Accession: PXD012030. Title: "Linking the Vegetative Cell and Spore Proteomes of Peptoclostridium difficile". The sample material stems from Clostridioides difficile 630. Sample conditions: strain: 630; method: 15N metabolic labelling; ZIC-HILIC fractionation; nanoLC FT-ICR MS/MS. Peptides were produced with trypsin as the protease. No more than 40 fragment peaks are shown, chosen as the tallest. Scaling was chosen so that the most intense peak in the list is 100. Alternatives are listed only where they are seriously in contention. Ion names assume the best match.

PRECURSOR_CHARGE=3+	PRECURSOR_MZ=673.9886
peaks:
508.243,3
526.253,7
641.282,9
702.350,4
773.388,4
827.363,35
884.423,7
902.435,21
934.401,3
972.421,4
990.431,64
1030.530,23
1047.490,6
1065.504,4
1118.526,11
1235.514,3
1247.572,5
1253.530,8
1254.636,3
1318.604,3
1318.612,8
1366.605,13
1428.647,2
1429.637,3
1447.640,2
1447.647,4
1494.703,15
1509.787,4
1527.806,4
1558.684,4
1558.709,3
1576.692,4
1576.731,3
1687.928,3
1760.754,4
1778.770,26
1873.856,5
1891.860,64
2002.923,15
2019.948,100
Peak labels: 526.253 [y4], 641.282 [y5 +D], 827.363 [y6 +W], 990.431 [y7 +Y], 1118.526 [y8 +K], 1247.572 [y9 +E], 1318.604 [y10 +A], 1447.640 [y11 +E], 1576.692 [y12 +E], 1778.770 [y13 +W[Oxidation]], 1891.860 [y14 +L], 702.350 [b5], 773.388 [b6 +A], 902.435 [b7 +E], 1030.530 [b8 +K], 1494.703 [b11 +YWD], 1873.856 [b14 +EYS], 508.243 [y4-H2O], 972.421 [y7-H2O], 1429.637 [y11-H2O], 1558.684 [y12-H2O], 1760.754 [y13-H2O], 884.423 [b7-H2O], 2019.948 [p]
Possible sequences:
  KLW[Oxidation]EEAEKYWDEYSK: 90%
PTMs: oxidation on W3 | Monoisotopic mass: 2018.9262 Da | Precursor mass error: +8.8 ppm | Bond coverage: 12 of 14 | Source protein: Uncharacterized protein (CD630_15810, Q186D6) | Residues: 95-109 | Taxon: Clostridioides difficile | Observed mass: 2018.944 Da